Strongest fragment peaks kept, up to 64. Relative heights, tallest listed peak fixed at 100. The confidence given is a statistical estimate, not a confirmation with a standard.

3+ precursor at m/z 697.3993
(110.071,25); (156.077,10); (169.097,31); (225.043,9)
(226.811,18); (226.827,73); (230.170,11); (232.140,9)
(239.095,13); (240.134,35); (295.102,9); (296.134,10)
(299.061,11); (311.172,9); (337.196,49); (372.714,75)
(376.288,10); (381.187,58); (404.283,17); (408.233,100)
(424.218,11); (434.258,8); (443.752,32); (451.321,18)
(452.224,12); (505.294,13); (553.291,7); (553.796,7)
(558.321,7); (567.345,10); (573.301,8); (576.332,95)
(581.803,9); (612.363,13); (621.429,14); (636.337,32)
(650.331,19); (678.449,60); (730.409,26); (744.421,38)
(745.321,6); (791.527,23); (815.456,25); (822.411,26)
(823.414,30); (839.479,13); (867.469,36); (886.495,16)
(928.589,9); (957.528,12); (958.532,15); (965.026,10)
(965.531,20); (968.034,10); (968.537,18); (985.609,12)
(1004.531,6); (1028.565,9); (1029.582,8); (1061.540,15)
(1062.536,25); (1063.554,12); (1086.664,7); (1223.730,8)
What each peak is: 451.321: y1+, 621.429: y3+, 678.449: y4+, 791.527: y5+, 928.589: y6+, 985.609: y7+, 1086.664: y8+, 1223.730: y9+, 612.363: y9++, 404.283: b1+, 567.345: b2+, 730.409: b3+, 867.469: b4+, 1004.531: b5+, 553.291: b6++, 581.803: b7++, 650.331: b8++, 376.288: a1+, 839.479: a4+, 296.134: internal-HTG, 110.071: imm(H), 553.796: b6++ 13C
Peptide call: [TMTpro]-VYYHHTGHIGGIK[TMTpro] - 0.99
Mods: a TMTpro tag on the N-terminus and a TMTpro tag on K13
Elemental formula: C85[13C]14H150N22[15N]4O23
Intensity explained: 26%
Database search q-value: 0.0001
Residues the ladder does not order: G11-I12
Another precursor seems to contribute: [TMTpro]-EAAPAAAAAPAAPATTAPAGH (3+, m/z 697.04): 156.077: y1+, 381.187: y4+, 452.224: y5+, 505.294: b2+, 576.332: b3+, 744.421: b5+, 815.456: b6+, 822.411: y9+, 886.495: b7+, 957.528: b8+, 1028.565: b9+, 1061.540: y12+

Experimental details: The digest was prepared with trypsin. Recorded on Orbitrap Fusion Lumos.